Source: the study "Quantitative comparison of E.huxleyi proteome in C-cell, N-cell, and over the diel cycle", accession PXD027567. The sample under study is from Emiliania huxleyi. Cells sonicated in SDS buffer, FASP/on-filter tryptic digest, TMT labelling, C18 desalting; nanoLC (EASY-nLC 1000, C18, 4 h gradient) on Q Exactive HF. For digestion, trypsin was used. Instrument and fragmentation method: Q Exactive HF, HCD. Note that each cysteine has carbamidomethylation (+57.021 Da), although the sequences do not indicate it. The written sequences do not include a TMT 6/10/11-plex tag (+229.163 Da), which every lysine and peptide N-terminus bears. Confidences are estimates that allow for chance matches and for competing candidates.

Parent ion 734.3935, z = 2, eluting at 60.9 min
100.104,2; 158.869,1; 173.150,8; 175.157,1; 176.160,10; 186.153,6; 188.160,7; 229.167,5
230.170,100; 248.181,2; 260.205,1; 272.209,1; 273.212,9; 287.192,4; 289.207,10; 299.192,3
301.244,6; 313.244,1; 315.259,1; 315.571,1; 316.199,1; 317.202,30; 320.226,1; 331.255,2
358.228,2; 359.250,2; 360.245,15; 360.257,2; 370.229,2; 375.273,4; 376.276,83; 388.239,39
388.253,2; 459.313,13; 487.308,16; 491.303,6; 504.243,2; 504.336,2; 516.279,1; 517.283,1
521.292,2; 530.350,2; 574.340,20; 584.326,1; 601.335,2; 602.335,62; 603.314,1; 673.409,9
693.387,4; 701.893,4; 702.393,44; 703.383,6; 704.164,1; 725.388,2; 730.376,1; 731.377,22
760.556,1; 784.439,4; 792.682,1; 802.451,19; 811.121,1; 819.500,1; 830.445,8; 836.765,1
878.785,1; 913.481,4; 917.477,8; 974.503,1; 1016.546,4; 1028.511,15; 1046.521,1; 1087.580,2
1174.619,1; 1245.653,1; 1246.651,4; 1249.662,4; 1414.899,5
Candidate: SAVDEVM(ox)DK [99%]
Modified residues: oxidation on M7 | Molecular formula: C56[13C]8H108N12[15N]2O22S | Theoretical neutral mass: 1466.7692 Da | Mass error: +2.2 ppm | Bond coverage: 8 of 8 | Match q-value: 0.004 | Precursor neutral mass: 1466.772 Da | Peptide ends: one end was not made by the enzyme | Stretches of unproven order: none
Peaks accounted for:
230.170 → intact tag
376.276 → y1
602.335 → b4
702.393 → precursor-CH4SO(2+)
388.239 → b2
317.202 → b1
731.377 → b5
574.340 → a4
802.451 → a6
487.308 → b3
360.245 → a2
1028.511 → b8-CH4SO
459.313 → a3
289.207 → a1
673.409 → y4-CH4SO
830.445 → b6
917.477 → y6-CH4SO
491.303 → y2
703.383 → a5
1016.546 → y7-CH4SO
913.481 → b7-CH4SO
370.229 → b2-H2O
1087.580 → y8-CH4SO
359.250 → y1-NH3
725.388 → precursor-H2O(2+)
584.326 → b4-H2O